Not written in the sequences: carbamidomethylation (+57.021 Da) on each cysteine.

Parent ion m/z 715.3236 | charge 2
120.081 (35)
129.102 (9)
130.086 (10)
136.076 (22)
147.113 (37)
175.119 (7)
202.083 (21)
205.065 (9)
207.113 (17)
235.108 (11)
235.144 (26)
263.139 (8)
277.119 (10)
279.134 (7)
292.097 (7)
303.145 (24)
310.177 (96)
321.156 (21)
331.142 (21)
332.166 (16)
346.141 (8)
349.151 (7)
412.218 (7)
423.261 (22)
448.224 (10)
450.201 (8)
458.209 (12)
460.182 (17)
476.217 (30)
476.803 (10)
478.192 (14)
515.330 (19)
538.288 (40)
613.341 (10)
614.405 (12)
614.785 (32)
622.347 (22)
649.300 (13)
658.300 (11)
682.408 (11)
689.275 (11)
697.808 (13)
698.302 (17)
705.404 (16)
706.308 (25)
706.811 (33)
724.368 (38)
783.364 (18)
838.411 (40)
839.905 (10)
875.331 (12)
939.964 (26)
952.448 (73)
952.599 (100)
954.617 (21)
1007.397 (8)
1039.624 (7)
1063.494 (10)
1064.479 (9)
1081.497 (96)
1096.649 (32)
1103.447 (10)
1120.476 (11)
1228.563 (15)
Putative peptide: GGSFENNWN[+0.9840]IYK, probability 99%
Mods: deamidation on N9
Chemical formula: C65H88N16O21
Error: +1.2 ppm
Intensity explained: 59%
Bonds covered: 10 of 11
Species: Homo sapiens
Fragment matches: 1081.50 y8 | 310.18 y2 | 952.45 y7 | 538.29 y4 | 838.41 y6 | 724.37 y5 | 147.11 y1 | 120.08 imm(F) | 706.81 precursor-NH3^2 | 614.79 y9^2 | 136.08 imm(Y) | 423.26 y3 | 331.14 b4-H2O | 321.16 a4 | 202.08 b3 | 460.18 b5-H2O | 207.11 internal-SF-CO | 1228.56 y9 | 478.19 b5 | 649.30 y10-H2O^2 | 875.33 b8-NH3 | 658.30 y10^2 | 1120.48 b10 | 235.11 internal-SF | 277.12 internal-FE | 1063.49 y8-H2O | 1103.45 b10-NH3 | 130.09 y1-NH3 | 129.10 y1-H2O | 1064.48 y8-NH3 | 450.20 a5 | 349.15 b4

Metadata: Material from Homo sapiens was analysed. Protease: trypsin. For these spectra the fragmentation method was HCD.